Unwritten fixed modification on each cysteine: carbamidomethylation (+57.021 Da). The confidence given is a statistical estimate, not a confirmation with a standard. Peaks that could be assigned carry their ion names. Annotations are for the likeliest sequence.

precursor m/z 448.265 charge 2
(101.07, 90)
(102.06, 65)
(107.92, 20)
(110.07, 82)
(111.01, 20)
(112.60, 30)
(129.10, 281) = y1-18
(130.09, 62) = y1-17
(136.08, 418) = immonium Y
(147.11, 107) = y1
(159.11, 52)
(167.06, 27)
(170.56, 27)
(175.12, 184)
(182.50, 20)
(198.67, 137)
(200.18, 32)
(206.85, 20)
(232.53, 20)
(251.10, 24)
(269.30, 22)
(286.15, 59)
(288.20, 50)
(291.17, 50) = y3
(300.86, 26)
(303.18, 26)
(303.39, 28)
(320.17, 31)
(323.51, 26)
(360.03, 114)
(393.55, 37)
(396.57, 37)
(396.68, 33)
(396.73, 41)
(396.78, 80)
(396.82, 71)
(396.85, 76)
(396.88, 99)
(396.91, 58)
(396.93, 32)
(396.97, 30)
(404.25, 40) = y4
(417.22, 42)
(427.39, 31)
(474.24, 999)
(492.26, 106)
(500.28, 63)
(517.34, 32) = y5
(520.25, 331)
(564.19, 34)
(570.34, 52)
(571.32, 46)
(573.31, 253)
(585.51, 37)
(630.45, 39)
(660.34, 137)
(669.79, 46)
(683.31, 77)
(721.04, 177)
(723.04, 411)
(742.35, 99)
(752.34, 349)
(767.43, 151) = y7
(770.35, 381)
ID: KSYLIGSK, 90%
Mods: none
Matched intensity: 17%
Neutral mass: 894.515 Da
Looks chimeric with: YRAEYSVGNQR/3 at m/z 448.22, with 175.12 (y1); 303.18 (y2); 320.17 (b2); 417.22 (y3); 474.24 (y4); 520.25 (b4); 573.31 (y5); 660.34 (y6); 683.31 (b5); 770.35 (b6)

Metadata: organism=Schistosoma mansoni. Recorded for this sample: material: esophageal fragment of adult worm; time: adult, 45 days after mouse infection. The sample was digested using trypsin. MS instrument: Q Exactive HF.